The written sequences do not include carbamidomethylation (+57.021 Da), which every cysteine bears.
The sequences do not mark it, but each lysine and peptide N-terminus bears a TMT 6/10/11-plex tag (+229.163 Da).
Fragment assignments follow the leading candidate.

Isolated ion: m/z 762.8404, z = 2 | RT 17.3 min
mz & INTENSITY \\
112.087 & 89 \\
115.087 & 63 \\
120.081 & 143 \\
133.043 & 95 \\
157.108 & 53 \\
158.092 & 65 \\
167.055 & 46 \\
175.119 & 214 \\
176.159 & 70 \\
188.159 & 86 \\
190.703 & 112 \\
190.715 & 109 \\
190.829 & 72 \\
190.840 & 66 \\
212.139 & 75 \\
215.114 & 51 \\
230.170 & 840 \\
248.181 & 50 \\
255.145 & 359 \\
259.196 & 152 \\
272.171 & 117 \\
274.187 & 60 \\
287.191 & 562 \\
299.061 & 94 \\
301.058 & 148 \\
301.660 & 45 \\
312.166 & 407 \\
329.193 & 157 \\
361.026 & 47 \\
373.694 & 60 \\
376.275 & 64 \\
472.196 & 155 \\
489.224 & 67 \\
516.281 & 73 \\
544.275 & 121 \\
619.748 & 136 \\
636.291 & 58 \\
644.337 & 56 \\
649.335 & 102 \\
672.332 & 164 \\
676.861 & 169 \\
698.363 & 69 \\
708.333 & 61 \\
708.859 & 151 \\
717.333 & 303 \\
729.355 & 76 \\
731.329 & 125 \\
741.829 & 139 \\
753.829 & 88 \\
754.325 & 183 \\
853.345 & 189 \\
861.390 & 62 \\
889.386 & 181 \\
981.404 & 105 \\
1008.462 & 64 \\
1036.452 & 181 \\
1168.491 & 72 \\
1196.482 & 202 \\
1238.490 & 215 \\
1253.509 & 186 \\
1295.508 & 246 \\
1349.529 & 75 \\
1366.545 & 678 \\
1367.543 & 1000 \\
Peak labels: y1 +R at 175.12 | y2 +P at 272.17 | y3 +G at 329.19 | y4 +C at 489.22 | y5 +F at 636.29 | y7 +GC at 853.35 | y8 +Q at 981.40 | y10 +PC at 1238.49 | y10²⁺ at 619.75 | b1 +G at 287.19 | b3 +PC at 544.28 | b4 +Q at 672.33 | b5 +G at 729.36 | b6 +C at 889.39 | b7 +F at 1036.45 | b8 +C at 1196.48 | b9 +G at 1253.51 | y1-H2O at 157.11 | y1-NH3 at 158.09 | y2-NH3 at 255.15 | y3-NH3 at 312.17 | y4-NH3 at 472.20 | a1 at 259.20 | a3 at 516.28 | a4 at 644.34 | a6 at 861.39 | a7 at 1008.46 | a8 at 1168.49 | precursor-H2O²⁺ at 753.83 | precursor-NH3²⁺ at 754.33 | R-NH3 immonium at 112.09 | F immonium at 120.08 | C(cam) immonium at 133.04 | cleaved tag at 230.17
First choice: GPCQGCFCGPR
Confidence: very high
Error: +1.8 ppm; Neutral mass: 1523.666 Da

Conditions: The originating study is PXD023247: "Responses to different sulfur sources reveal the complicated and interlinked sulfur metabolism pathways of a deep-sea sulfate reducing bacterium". The sample is from Oceanidesulfovibrio marinus. A sulfate-reducing bacterium isolated from deep-sea cold seep sediment was grown in sulfate-reducing medium with different added sulfur sources (sulfate, thiosulfate, sulfite, sulfide) or incubated in situ at a cold seep versus the laboratory, and its proteome was compared by TMT-labelled quantitative proteomics. The runs are high-pH reverse-phase fractions of a pooled TMT-labelled peptide mixture. Sample details: run type: fraction series; strain: CS1; material: cells. The proteins had been digested by trypsin. The mass spectrometer used was Q Exactive Plus, with HCD as the fragmentation method.